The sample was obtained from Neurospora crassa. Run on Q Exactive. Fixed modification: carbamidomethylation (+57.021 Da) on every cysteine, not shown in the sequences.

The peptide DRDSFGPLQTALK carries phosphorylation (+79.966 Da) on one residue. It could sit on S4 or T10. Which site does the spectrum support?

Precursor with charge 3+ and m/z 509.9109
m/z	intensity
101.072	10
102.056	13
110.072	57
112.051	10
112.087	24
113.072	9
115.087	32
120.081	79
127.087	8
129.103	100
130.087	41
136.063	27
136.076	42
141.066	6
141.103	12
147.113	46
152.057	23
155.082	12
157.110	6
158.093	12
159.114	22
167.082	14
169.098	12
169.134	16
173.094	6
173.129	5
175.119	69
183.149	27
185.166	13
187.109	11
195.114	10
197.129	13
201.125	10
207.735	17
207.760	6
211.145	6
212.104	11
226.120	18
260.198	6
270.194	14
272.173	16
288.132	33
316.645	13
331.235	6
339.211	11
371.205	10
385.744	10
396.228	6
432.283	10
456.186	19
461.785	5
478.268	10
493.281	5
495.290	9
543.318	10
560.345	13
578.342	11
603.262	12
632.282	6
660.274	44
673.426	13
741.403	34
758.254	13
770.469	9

Evidence: y5 at 560.345, y6 at 673.426 and b6 at 758.254. Fits S4. Does not fit T10. So it is S4: DRDS[+79.9663]FGPLQTALK.

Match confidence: firm, 99%
Annotation: 129.103 = y1-H2O, 120.081 = imm(F), 147.113 = y1, 660.274 = b6-H3PO4, 130.087 = y1-NH3, 112.087 = imm(R-NH3), 456.186 = b4-H3PO4, 560.345 = y5, 758.254 = b6, 673.426 = y6, 543.318 = y5-NH3, 432.283 = y4, 101.072 = imm(Q), 385.744 = y7++, 331.235 = y3, 396.228 = GPLQ internal, 260.198 = y2